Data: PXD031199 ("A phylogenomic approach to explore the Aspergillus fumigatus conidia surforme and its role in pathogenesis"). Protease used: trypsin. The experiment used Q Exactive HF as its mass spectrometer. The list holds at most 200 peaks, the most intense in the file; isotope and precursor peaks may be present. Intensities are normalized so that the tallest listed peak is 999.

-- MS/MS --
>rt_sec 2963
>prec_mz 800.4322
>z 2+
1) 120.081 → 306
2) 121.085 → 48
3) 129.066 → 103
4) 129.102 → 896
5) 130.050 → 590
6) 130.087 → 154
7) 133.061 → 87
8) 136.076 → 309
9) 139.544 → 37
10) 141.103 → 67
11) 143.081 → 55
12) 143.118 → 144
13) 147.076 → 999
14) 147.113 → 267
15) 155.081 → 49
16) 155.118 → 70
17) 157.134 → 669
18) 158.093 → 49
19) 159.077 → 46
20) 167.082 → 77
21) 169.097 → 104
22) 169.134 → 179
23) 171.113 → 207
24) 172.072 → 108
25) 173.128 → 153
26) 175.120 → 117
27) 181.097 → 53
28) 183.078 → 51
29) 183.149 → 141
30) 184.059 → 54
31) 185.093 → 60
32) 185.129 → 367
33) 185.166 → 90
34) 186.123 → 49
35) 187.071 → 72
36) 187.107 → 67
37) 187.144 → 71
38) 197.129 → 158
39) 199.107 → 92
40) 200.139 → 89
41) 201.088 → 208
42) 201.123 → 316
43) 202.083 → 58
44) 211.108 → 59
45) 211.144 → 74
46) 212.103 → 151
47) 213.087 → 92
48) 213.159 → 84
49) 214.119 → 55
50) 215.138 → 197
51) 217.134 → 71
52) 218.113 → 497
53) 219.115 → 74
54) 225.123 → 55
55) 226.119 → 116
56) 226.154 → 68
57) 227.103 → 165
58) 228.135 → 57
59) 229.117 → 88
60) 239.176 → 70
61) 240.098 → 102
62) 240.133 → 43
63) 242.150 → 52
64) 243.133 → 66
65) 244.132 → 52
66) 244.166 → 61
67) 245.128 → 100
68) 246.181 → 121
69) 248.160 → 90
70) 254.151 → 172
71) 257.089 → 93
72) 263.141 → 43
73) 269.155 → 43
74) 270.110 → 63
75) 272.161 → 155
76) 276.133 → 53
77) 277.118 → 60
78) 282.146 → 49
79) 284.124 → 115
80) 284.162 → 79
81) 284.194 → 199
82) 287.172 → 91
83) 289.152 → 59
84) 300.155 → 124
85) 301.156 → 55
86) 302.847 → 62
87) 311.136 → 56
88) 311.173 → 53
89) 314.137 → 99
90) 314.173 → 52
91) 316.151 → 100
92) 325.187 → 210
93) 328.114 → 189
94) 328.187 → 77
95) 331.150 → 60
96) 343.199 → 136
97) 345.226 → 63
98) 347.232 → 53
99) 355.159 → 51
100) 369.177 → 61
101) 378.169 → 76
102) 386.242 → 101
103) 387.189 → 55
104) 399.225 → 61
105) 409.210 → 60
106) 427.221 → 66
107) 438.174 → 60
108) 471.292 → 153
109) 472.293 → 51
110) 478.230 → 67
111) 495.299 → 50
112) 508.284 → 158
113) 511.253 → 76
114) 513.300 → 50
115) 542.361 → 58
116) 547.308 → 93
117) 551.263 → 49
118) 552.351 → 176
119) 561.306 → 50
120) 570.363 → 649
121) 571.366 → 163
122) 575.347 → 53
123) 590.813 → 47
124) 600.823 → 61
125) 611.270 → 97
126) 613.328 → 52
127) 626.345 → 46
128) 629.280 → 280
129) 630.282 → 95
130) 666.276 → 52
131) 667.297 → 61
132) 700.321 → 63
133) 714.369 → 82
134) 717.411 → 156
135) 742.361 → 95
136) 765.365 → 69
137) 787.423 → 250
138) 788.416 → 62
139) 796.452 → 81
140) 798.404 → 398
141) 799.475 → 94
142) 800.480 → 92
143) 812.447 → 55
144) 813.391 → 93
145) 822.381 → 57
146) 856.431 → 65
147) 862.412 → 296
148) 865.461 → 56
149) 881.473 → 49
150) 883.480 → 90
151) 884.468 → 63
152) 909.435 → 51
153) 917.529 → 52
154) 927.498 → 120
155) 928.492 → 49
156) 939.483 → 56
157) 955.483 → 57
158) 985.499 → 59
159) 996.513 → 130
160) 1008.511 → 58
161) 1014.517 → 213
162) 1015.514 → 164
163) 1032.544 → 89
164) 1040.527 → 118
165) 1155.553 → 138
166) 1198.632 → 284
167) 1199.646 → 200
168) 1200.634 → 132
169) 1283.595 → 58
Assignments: 129.07 y1-H2O, 130.05 y1-NH3, 147.08 y1, 157.13 a2, 185.13 b2, 201.09 y2-NH3, 218.11 y2, 219.12 y2 M+1, 244.17 a3, 254.15 b3-H2O, 272.16 b3, 287.17 internal-SAK, 289.15 y3, 300.16 internal-DIA, 301.16 internal-DIA M+1, 314.14 internal-PES, 316.15 internal-LSD, 325.19 b4-H2O, 343.20 b4, 386.24 internal-SAKV, 387.19 internal-SDIA, 427.22 internal-PESL, 471.29 b5, 472.29 b5 M+1, 552.35 b6-H2O, 570.36 b6, 571.37 b6 M+1, 590.81 b12-H2O^2, 629.28 internal-PESLSD, 630.28 internal-PESLSD M+1, 796.45 b8, 883.48 b9, 1198.63 b12, 1199.65 b12 M+1
Call: AISAKVPESLSDIAAQ
Probability correct: 99%
Mods: none
Theoretical neutral mass: 1598.8516 Da
Backbone bonds with an ion: 11 of 15
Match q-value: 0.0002
Observed mass: 1598.850 Da
Cleavage: one end was not made by the enzyme
Order not fixed by the main ion series: A1-I2, P7-E8, L10-D12